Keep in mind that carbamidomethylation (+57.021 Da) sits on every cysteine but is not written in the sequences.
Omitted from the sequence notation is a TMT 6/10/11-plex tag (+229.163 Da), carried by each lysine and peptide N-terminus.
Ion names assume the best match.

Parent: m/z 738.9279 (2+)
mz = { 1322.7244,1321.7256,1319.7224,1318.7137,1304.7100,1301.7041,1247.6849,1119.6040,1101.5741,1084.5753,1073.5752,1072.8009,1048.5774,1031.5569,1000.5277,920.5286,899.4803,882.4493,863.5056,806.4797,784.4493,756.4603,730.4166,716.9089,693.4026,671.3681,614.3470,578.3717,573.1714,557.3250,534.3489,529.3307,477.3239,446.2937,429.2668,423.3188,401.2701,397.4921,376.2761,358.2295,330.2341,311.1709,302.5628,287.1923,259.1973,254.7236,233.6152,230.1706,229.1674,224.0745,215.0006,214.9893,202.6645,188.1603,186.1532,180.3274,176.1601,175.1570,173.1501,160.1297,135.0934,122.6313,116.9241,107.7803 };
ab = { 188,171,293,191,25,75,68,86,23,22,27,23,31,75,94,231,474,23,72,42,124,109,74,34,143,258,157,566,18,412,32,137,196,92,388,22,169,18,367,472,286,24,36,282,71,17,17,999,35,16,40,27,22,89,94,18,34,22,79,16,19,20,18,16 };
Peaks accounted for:
m/z 230.1706: cleaved tag
m/z 578.3717: y3
m/z 899.4803: b8
m/z 358.2295: b2
m/z 557.3250: b4
m/z 429.2668: b3
m/z 376.2761: y1
m/z 330.2341: a2
m/z 287.1923: b1
m/z 671.3681: b6
m/z 920.5286: y7
m/z 477.3239: y2
m/z 401.2701: a3
m/z 614.3470: b5
m/z 693.4026: y4
m/z 529.3307: a4
m/z 784.4493: b7
m/z 756.4603: a7
m/z 1000.5277: b9
m/z 1031.5569: y8-NH3
m/z 730.4166: prec-NH3(2+)
m/z 863.5056: y6
m/z 259.1973: a1
m/z 806.4797: y5
m/z 1048.5774: y8
m/z 1073.5752: a10
m/z 1101.5741: b10
m/z 882.4493: b8-NH3
Match: GAAQGGLDTTK [very strong, 99%]
Modified residues: only the fixed ones | Elemental formula: C57[13C]8H111N15[15N]2O21 | Calculated mass: 1475.8350 Da | Taxon: Mus musculus | Order not fixed by the main ion series: none

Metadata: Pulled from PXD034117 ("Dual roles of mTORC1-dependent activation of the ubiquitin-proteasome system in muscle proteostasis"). Species of origin: Mus musculus. Sample conditions: material: skeletal muscle. The sample was digested using trypsin. The instrument was Q Exactive HF.